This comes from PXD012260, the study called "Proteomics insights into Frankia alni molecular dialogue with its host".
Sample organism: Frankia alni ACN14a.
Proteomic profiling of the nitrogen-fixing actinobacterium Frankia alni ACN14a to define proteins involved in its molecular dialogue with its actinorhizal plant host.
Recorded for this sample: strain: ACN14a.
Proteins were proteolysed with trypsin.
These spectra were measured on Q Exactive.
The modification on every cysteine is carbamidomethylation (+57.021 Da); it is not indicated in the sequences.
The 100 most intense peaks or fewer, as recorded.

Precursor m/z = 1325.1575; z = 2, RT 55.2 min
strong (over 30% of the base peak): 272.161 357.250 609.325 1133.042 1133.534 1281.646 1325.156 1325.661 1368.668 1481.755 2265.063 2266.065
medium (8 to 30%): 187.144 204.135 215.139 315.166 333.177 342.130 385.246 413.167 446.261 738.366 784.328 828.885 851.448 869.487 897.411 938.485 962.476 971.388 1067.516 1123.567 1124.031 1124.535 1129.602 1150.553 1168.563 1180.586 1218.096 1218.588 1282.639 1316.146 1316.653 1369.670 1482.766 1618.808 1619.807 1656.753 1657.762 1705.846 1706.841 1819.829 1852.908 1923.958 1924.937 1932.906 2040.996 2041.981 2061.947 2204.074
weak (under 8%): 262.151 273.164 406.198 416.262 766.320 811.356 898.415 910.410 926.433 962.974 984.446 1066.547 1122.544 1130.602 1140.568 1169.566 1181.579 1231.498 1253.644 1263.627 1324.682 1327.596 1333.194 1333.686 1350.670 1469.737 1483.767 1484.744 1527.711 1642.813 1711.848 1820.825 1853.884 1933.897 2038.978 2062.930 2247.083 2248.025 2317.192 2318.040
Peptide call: TLGIPEDAFSHISTGGGASLEYLEGK
Posterior probability: 99%
Competing matches: none
Modifications: none; Calculated monoisotopic mass: 2648.2970 Da; Precursor error: +1.3 ppm; Intensity explained: 81%; Bonds covered: 21 of 25; Neutral mass: 2648.300 Da; Stretches of unproven order: T1-L2, P5-E6, G17-A18, G25-K26
Peak annotations: 187.144: a2 | 204.135: y2 | 215.139: b2 | 272.161: b3 | 273.164: b3 iso1 | 315.166: y3-H2O | 333.177: y3 | 342.130: internal PED | 357.250: a4 | 385.246: b4 | 406.198: internal LEY | 413.167: internal PEDA | 446.261: y4 | 609.325: y5 | 738.366: y6 | 851.448: y7 | 938.485: y8 | 962.476: y19^2 | 962.974: y19^2 iso1 | 1066.547: y10 | 1123.567: y11 | 1124.031: y22-H2O^2 | 1124.535: y22-H2O^2 iso1 | 1133.042: y22^2 | 1133.534: y22^2 iso1 | 1140.568: a11 | 1150.553: b11-H2O | 1168.563: b11 | 1169.566: b11 iso1 | 1180.586: y12 | 1181.579: y12 iso1 | 1218.096: y24^2 | 1218.588: y24^2 iso1 | 1263.627: b12-H2O | 1281.646: b12 | 1282.639: b12 iso1 | 1316.146: parent-H2O^2 | 1316.653: parent-H2O^2 iso1 | 1325.156: parent^2 | 1325.661: parent^2 iso1 | 1350.670: b13-H2O | 1368.668: b13 | 1369.670: b13 iso1 | 1469.737: b14 | 1481.755: y15 | 1482.766: y15 iso1 | 1483.767: y15 iso2 | 1618.808: y16 | 1619.807: y16 iso1 | 1705.846: y17 | 1706.841: y17 iso1 | 1711.848: b18 | 1852.908: y18 | 1923.958: y19 | 2038.978: y20 | 2040.996: b21 | 2204.074: b22 | 2247.083: y22-H2O | 2248.025: y22-NH3 | 2265.063: y22 | 2266.065: y22 iso1